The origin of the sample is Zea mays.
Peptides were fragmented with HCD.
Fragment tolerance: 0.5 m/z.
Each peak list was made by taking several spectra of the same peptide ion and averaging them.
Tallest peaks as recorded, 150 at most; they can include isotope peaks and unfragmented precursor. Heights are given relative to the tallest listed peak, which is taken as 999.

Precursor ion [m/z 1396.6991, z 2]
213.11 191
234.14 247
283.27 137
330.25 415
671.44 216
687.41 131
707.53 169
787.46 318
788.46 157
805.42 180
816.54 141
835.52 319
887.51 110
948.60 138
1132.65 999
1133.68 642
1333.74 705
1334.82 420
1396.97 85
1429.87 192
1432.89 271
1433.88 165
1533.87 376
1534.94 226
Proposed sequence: LLSLEPDEYQATVSNPSLEMIDLSK, 0.90
Modified residues: none; Chemical formula: C122H198N28O44S; Calculated monoisotopic mass: 2791.3837 Da; Intensity explained: 71%; Bond coverage: 7 of 24; Order not shown by the fragments: L1-A11, S14-N15, P16-S17, E19-L23, S24-K25
Fragment ions:
y2 234.14
y7 835.52
y8 948.60
y10 1132.65
y12 1333.74
y13 1432.89
y14 1533.87
y3-17 330.25
y10 13C 1133.68
y12 13C 1334.82
y13 13C 1433.88
y14 13C 1534.94